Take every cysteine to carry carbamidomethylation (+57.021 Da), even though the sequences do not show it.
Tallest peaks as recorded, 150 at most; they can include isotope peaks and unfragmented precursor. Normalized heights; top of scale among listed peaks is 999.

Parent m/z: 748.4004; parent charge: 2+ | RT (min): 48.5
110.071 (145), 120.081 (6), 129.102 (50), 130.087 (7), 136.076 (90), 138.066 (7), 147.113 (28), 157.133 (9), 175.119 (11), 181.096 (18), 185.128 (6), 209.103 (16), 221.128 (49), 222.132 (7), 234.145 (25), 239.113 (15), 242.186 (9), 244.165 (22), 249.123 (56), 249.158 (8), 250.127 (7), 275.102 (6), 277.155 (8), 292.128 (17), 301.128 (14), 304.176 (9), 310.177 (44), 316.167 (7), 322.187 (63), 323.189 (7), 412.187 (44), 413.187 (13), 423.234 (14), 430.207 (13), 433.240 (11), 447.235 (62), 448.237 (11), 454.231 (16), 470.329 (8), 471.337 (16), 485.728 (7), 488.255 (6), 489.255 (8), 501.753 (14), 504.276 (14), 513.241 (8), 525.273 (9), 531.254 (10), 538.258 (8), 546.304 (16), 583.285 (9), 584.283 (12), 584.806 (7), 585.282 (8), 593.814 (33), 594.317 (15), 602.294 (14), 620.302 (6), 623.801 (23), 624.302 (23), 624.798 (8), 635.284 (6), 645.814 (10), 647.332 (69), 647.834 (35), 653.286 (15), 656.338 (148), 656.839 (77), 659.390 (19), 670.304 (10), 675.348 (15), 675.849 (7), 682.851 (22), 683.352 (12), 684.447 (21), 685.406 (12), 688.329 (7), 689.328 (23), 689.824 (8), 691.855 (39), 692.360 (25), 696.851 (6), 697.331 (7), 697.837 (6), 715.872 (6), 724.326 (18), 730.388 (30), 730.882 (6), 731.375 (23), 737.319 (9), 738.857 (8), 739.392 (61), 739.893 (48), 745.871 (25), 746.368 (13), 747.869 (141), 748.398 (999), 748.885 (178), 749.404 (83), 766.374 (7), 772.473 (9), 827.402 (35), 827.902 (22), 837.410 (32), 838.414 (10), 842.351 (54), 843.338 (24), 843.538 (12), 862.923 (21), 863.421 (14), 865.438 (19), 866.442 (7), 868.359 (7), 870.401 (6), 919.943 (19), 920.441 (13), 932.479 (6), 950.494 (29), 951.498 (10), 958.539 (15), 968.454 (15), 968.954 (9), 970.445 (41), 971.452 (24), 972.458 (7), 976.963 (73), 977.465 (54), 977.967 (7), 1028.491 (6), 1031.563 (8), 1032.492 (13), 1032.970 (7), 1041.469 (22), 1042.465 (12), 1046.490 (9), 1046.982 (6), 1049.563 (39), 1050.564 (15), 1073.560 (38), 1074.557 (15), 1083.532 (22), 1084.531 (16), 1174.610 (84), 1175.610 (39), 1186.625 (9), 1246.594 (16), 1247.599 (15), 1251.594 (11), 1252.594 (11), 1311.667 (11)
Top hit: IAHTDDAILVHYK - very strong, 99%
Mods: none | Molecular formula: C68H106N18O20 | Calculated monoisotopic mass: 1494.7831 Da | Error: +2.1 ppm | Bonds covered: 12 of 12 | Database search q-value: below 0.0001 | Precursor neutral mass: 1494.786 Da | Residues the ladder does not order: none
Explained peaks: {"147.113": "y1", "310.177": "y2", "447.235": "y3", "546.304": "y4", "659.390": "y5", "772.473": "y6", "958.539": "y8", "1073.560": "y9", "1174.610": "y10", "1311.667": "y11", "656.338": "y11²⁺", "691.855": "y12²⁺", "185.128": "b2", "322.187": "b3", "423.234": "b4", "538.258": "b5", "653.286": "b6", "724.326": "b7", "837.410": "b8", "950.494": "b9", "1049.563": "b10", "1186.625": "b11", "593.814": "b11²⁺", "675.348": "b12²⁺", "129.102": "y1-H2O", "130.087": "y1-NH3", "430.207": "y3-NH3", "647.332": "y11-H2O²⁺", "682.851": "y12-H2O²⁺", "304.176": "b3-H2O", "635.284": "b6-H2O", "932.479": "b9-H2O", "584.806": "b11-H2O²⁺", "157.133": "a2", "739.392": "precursor-H2O²⁺", "748.398": "precursor²⁺", "209.103": "int. AH", "239.113": "int. HT", "301.128": "int. HY", "110.071": "imm H", "136.076": "imm Y", "323.189": "b3 M+1", "448.237": "y3 M+1", "594.317": "b11²⁺ M+1", "647.834": "y11-H2O²⁺ M+1", "656.839": "y11²⁺ M+1", "675.849": "b12²⁺ M+1", "683.352": "y12-H2O²⁺ M+1", "692.360": "y12²⁺ M+1", "739.893": "precursor-H2O²⁺ M+1", "838.414": "b8 M+1", "951.498": "b9 M+1", "1050.564": "b10 M+1", "1074.557": "y9 M+1", "1175.610": "y10 M+1"}

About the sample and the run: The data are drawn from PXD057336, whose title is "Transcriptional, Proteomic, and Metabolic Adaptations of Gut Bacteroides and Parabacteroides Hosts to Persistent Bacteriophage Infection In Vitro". The study asks how gut Bacteroides and Parabacteroides hosts adapt to persistent phage infection (crAss-like and other phages), allowing phage and host to coexist. Four phage-host pairs were serially co-cultured with phage, or without phage as controls, for 5 days in FAB medium, with 4 biological replicates each. Cell pellets and culture supernatants were collected at mid-log phase on day 5 for proteomics. The peptides come from proteins digested with trypsin. Tandem mass spectra were obtained on Orbitrap Exploris 480 by means of HCD fragmentation.